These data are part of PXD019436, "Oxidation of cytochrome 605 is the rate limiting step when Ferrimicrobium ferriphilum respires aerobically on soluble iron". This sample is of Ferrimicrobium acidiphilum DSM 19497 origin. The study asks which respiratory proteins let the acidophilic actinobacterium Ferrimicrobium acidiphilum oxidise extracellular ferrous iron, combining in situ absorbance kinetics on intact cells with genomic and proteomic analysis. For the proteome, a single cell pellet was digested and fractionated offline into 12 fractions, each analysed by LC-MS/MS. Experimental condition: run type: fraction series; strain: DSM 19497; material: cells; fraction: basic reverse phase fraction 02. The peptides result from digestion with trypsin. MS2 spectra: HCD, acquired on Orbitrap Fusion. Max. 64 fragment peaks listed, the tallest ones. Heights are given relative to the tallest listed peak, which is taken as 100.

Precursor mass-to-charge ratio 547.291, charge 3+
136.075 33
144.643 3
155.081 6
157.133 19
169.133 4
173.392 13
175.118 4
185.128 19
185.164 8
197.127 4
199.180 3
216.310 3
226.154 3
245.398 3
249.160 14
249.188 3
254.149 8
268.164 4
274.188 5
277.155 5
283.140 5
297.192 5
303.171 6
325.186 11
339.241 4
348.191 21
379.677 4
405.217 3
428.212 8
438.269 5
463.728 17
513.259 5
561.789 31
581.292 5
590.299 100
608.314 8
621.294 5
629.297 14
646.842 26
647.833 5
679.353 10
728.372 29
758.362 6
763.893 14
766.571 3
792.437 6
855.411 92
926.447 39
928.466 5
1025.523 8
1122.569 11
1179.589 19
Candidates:
1) IAYLGPVAPHW(diox)EVR: strong
Elemental formula: C77H114N20O20; Calculated monoisotopic mass: 1638.8518 Da; Share of listed intensity explained: 83%; Bonds covered: 12 of 13; Protein: Uncharacterized protein (FEAC_18700, A0A0D8FTE0); Protein's organism: Ferrimicrobium acidiphilum
Labelled peaks: 136.08: imm Y | 155.08: int GP | 157.13: a2 | 169.13: int PV-CO | 175.12: y1 | 185.13: b2 | 197.13: int PV | 249.16: int YL-CO | 254.15: int GPV | 268.16: int LGP | 274.19: y2 | 277.16: int YL | 325.19: int GPVA | 348.19: b3 | 379.68: y5++ | 428.21: y6++ | 463.73: y7++ | 513.26: y8++ | 561.79: y9++ | 581.29: y10-H2O++ | 590.30: y10++ | 621.29: y4 | 646.84: y11++ | 728.37: y12++ | 758.36: y5 | 763.89: y13++ | 855.41: y6 | 926.45: y7 | 1025.52: y8 | 1122.57: y9 | 1179.59: y10